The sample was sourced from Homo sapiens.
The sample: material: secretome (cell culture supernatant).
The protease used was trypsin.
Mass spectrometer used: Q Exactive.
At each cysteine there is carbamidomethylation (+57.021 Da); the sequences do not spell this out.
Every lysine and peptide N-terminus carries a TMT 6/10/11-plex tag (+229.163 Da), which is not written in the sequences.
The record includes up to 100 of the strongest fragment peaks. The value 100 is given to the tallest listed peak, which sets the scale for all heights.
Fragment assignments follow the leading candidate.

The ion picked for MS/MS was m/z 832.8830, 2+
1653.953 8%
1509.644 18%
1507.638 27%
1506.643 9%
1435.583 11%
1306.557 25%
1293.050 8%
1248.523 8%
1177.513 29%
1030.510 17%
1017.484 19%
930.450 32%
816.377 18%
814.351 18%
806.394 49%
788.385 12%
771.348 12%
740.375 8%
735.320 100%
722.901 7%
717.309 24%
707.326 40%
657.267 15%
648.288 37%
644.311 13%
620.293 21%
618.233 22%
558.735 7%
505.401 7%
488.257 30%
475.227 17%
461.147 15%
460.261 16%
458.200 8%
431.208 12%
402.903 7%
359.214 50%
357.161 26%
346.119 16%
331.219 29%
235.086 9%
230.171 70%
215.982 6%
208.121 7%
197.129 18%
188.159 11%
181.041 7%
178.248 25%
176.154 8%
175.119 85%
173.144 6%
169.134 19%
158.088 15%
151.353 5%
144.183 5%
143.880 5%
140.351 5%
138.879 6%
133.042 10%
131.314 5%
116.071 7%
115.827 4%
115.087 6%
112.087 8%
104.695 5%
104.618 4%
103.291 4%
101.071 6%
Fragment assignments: 101.071 imm. Q | 112.087 imm. R-NH3 | 169.134 int(VP-CO) | 175.119 y1 | 197.129 int(VP) | 230.171 intact tag | 331.219 a1 | 346.119 int(CGQ) | 357.161 int(PVC) | 359.214 b1 | 458.200 y4-NH3 | 460.261 a2 | 461.147 int(CGQD) | 475.227 y4 | 488.257 b2 | 618.233 y5-NH3 | 620.293 a3 | 648.288 b3 | 657.267 int(PVCGQD) | 707.326 a4 | 717.309 b4-H2O | 735.320 b4 | 814.351 y7-NH3 | 816.377 b5-H2O | 930.450 y8 | 1017.484 y9 | 1030.510 b7 | 1177.513 y10 | 1306.557 y11
Shortlist:
1. EECSVPVCGQDR 99%
PTMs: only the fixed ones
Monoisotopic mass: 1663.7497 Da
Intensity explained: 68%
Bonds covered: 7 of 11
From protein: Prothrombin (F2, P00735)
Protein's organism: Bos taurus
Measured neutral mass: 1663.751 Da
Order not shown by the fragments: V5-V7, G9-D11